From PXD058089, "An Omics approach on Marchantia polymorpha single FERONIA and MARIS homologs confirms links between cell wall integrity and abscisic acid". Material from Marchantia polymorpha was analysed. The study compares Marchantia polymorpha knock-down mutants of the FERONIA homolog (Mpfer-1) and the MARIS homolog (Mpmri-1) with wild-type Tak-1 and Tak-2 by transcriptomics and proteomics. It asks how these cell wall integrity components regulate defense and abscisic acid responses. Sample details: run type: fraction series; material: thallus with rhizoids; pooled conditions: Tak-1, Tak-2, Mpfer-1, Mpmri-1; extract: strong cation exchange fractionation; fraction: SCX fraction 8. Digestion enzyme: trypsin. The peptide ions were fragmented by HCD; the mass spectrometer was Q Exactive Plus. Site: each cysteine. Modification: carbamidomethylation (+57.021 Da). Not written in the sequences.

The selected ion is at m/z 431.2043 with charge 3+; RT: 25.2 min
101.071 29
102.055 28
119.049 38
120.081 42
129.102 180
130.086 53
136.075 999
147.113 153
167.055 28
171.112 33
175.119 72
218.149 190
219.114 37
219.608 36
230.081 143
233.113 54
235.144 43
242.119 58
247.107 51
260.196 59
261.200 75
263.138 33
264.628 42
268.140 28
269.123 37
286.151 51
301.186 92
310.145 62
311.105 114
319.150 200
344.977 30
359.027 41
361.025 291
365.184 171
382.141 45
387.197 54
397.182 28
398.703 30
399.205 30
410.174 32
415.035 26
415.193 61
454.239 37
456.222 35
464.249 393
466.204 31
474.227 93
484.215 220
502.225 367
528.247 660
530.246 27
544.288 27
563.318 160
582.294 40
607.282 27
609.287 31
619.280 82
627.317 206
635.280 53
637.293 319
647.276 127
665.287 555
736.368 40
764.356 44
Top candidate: ERESYVYM[+15.9949]AK - confident, 99%
Modifications: oxidation on M8 | Formula: C56H86N14O19S | Precursor mass error: -0.3 ppm | Intensity explained: 75% | Cleavages seen: 8 of 9 | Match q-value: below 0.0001 | From protein: 14-3-3 domain-containing protein (Mp_7g14230, A0AAF6BZG6) | Organism: Marchantia polymorpha | Stretches of unproven order: E1-R2
Peak identities:
136.075 → imm(Y)
528.247 → y4
665.287 → b5
464.249 → y4-CH4SO
502.225 → b4
637.293 → a5
484.215 → b4-H2O
627.317 → y5
218.149 → y2
129.102 → y1-H2O
365.184 → y3
563.318 → y5-CH4SO
147.113 → y1
647.276 → b5-H2O
311.105 → internal YM[+15.9949]
474.227 → a4
301.186 → y3-CH4SO
415.193 → b3
387.197 → a3
130.086 → y1-NH3
286.151 → b2
382.141 → internal YM[+15.9949]A
764.356 → b6
235.144 → internal YV-CO
264.628 → y4²⁺
269.123 → b2-NH3
263.138 → internal YV
410.174 → internal VYM[+15.9949]
397.182 → b3-H2O
268.140 → b2-H2O
102.055 → a1